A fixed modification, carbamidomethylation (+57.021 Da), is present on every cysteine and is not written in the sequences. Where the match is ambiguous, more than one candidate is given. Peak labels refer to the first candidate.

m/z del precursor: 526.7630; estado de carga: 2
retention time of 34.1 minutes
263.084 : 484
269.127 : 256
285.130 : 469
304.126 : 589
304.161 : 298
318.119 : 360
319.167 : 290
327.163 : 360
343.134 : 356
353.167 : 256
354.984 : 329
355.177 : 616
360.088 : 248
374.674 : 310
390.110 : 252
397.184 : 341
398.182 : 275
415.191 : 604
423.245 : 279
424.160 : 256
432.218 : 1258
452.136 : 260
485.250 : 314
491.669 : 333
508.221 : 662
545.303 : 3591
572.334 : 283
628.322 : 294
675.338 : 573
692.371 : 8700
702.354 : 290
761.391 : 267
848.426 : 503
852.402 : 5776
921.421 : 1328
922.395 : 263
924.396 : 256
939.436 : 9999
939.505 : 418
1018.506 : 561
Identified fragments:
- y2+, 304.161
- y3-NH3+, 415.191
- y3+, 432.218
- b4+, 508.221
- y4+, 545.303
- y5-NH3+, 675.338
- y5+, 692.371
- y6+, 852.402
- y7-H2O+, 921.421
- y7+, 939.436
Putative peptide: ISCFLQER
Conf.: very high, 99%
Modified residues: only the fixed ones | Chemical formula: C45H73N13O14S | Calculated mass: 1051.5121 Da | Mass error: -0.6 ppm | Matched intensity: 76% | Bonds covered: 6 of 7 | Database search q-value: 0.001 | Order taken from the database: E7-R8

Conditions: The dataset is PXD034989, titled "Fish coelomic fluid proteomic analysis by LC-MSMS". The protein sample was treated with trypsin for digestion. Instrument for these spectra: timsTOF Pro.